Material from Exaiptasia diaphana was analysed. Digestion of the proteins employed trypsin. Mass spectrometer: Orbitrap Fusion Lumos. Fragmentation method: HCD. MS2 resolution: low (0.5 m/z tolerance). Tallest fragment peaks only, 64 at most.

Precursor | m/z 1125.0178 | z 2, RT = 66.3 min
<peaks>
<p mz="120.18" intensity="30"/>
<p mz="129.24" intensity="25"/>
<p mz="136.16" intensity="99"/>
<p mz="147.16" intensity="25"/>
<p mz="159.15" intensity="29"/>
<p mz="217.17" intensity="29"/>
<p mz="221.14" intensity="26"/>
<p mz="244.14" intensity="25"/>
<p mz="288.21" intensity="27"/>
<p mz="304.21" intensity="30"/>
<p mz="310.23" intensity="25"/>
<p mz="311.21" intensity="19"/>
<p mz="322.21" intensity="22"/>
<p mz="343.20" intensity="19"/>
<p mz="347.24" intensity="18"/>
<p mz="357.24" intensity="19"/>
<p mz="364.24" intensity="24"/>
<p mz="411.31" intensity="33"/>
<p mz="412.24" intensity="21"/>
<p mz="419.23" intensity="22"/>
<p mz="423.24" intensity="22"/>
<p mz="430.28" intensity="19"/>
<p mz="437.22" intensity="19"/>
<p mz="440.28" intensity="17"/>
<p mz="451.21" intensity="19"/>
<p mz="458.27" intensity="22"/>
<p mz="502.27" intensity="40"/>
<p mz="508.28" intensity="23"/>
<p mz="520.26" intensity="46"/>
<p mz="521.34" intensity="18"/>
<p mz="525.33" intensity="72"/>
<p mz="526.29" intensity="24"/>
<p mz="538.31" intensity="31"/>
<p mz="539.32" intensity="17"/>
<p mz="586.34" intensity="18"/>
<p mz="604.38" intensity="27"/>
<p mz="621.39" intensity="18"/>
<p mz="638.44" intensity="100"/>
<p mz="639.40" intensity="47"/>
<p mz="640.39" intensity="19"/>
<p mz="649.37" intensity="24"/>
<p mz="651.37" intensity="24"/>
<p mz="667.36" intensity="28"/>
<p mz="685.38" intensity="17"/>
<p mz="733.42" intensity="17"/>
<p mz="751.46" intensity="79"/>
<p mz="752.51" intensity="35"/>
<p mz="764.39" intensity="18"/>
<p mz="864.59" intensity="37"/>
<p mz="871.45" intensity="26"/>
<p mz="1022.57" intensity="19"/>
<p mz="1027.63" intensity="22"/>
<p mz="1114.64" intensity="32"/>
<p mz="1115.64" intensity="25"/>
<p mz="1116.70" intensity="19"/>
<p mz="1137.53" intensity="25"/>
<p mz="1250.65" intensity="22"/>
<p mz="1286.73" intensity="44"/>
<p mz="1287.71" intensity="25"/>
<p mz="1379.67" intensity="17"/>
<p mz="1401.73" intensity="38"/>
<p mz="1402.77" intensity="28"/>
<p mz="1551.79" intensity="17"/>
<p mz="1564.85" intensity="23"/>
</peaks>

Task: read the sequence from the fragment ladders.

In neutral form, the 2+ precursor at m/z 1125.0178 has a mass of 2248.021 Da.

Here is the y series, read from the C-terminus and starting from water plus a proton (19.018):
y1 147.16: +128.14 = K/Q
y2 310.23: +163.07 = Y
y3 411.31: +101.08 = T
y4 525.33: +114.02 = N
y5 638.44: +113.11 = L/I
y6 751.46: +113.02 = L/I
y7 864.59: +113.13 = L/I
y8 1027.63: +163.04 = Y
y9 1114.64: +87.01 = S
y11 1286.73: +172.09 = a mass that would fit A + T, or D + G
y12 1401.73: +115.00 = D
y13 1564.85: +163.12 = Y
Going from the last y ion to the whole peptide (MH+): 684.18 = a stretch of undetermined residues

b-ion series, N-terminus onward, starting at 1.007 (a proton):
b2 217.17: +216.16 = a mass that would fit D + T, or E + S
b4 437.22: +220.05 = a mass that would fit G + Y
b5 538.31: +101.09 = T
b6 685.38: +147.07 = F

So far the sequence reads [gap 216.16][gap 220.05]TFYD[gap 172.09]SYLLLNTY(K/Q), with masses in place of the unread parts. L = Leu or Ile.

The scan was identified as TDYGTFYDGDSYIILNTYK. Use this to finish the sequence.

The gap of 216.16 is TD, calculated 216.075.
The gap of 220.05 is YG, calculated 220.085.
The gap of 172.09 is GD, calculated 172.048.
Total: 2248.021 Da calculated, 2248.021 Da from the precursor.

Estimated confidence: confident
Ion assignments:
  638.44 y5
  136.16 imm Y
  751.46 y6
  525.33 y4
  639.40 y5 13C
  520.26 b5-H2O
  1286.73 y11
  1401.73 y12
  864.59 y7
  752.51 y6 13C
  411.31 y3
  1114.64 y9
  538.31 b5
  120.18 imm F
  217.17 b2
  667.36 b6-H2O
  1402.77 y12 13C
  1115.64 y9 13C
  1287.71 y11 13C
  147.16 y1
  310.23 y2
  129.24 y1-H2O
  526.29 y4 13C
  508.28 y4-NH3
  1564.85 y13
  419.23 b4-H2O
  1027.63 y8
  437.22 b4
  621.39 y5-NH3
  521.34 b5-H2O 13C
  733.42 y6-H2O
  685.38 b6